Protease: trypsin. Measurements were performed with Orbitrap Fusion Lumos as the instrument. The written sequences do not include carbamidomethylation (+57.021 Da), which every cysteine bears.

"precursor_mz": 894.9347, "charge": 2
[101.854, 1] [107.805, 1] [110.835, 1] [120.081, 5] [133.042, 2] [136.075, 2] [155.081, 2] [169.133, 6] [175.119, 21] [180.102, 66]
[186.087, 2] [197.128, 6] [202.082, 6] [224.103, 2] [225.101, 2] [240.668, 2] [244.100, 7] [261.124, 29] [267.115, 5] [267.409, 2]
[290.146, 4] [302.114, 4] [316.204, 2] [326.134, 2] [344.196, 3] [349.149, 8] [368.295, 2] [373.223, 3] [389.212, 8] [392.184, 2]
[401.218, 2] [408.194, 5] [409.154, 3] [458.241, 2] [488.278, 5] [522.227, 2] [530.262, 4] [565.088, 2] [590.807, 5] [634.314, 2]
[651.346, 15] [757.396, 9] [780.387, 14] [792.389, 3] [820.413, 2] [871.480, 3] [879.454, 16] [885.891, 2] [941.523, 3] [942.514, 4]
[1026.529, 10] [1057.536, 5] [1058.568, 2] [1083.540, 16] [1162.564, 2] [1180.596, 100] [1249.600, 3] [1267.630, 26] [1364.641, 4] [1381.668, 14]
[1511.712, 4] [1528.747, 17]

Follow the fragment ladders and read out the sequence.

The precursor's neutral mass is 1787.855 Da, given m/z 894.9347 and charge 2+.

Beginning at water plus a proton (19.018), read the y ions from the C-terminus:
y1 175.119: +156.101 = R
y2 290.146: +115.027 = D
y3 389.212: +99.066 = V
y4 488.278: +99.066 = V
y5 651.346: +163.068 = Y
y6 780.387: +129.041 = E
y7 879.454: +99.067 = V
y8 1026.529: +147.075 = F
y9 1083.540: +57.011 = G
y10 1180.596: +97.056 = P
y11 1267.630: +87.034 = S
y12 1381.668: +114.038 = N
y13 1528.747: +147.079 = F
The last y ion falls 260.12 short of MH+, which corresponds to a gap that fits L/I + M(+15.99), or P + Y (order open)

b ions: N-terminus first, starting mass one proton (1.007):
b2 261.124: +260.117 = a gap that fits L/I + M(+15.99), or P + Y (order open)
b3 408.194: +147.070 = F

That gives [260.117 Da]FNSPGFVEYVVDR; these steps do not settle the rest.

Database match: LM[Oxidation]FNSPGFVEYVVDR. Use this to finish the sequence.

LM[Oxidation] accounts for the 260.117 gap (calc. 260.119).
Whole peptide: calculated 1787.855 Da, measured 1787.855.

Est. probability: 99%
Matched peaks:
imm. F: 120.081
imm. Y: 136.075
int PG: 155.081
y1: 175.119
b2-CH4SO: 197.128
int NS: 202.082
b2: 261.124
y2: 290.146
b3-CH4SO: 344.196
int FNS: 349.149
y3: 389.212
int PGFV: 401.218
b3: 408.194
int M[Oxidation]FN: 409.154
b4-CH4SO: 458.241
y4: 488.278
int PGFVE: 530.262
y10++: 590.807
y11++: 634.314
y5: 651.346
y6: 780.387
y7: 879.454
y8: 1026.529
y9: 1083.540
y10: 1180.596
y11-H2O: 1249.600
y11: 1267.630
y12-NH3: 1364.641
y12: 1381.668
y13-NH3: 1511.712
y13: 1528.747